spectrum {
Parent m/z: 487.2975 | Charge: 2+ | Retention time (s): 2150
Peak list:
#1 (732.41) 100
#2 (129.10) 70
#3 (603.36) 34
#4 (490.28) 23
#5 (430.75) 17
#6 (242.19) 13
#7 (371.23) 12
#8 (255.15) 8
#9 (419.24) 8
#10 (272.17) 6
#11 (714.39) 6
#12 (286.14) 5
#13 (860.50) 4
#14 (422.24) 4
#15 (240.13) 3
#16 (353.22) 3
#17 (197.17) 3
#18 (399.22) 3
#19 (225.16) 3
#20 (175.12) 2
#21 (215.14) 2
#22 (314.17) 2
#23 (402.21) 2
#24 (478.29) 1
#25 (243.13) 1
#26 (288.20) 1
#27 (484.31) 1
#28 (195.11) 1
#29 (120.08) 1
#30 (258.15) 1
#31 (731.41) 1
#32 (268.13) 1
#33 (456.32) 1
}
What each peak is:
* 175.12 = y1+
* 272.17 = y2+
* 419.24 = y3+
* 490.28 = y4+
* 603.36 = y5+
* 732.41 = y6+
* 860.50 = y7+
* 430.75 = y7++
* 242.19 = b2+
* 371.23 = b3+
* 484.31 = b4+
* 255.15 = y2-NH3+
* 402.21 = y3-NH3+
* 714.39 = y6-H2O+
* 422.24 = y7-NH3++
* 225.16 = b2-NH3+
* 353.22 = b3-H2O+
* 456.32 = a4+
* 478.29 = p-H2O++
* 215.14 = internal-EI-CO
* 240.13 = internal-KE-H2O
* 243.13 = internal-EI
* 258.15 = internal-KE
* 314.17 = internal-EIA
* 120.08 = imm. F
Rank 1: LKEIAFPR, probability 99%
PTMs: none; Chemical formula: C46H76N12O11; Matched intensity: 75%; Bond coverage: 7 of 7; Protein match: AMSH-like protease (STAMBPL1, Q96FJ0); Taxon: Homo sapiens; Observed mass: 972.580 Da

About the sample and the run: The biological source of the sample is Homo sapiens. Digestion was done with trypsin. Spectra were acquired by HCD fragmentation.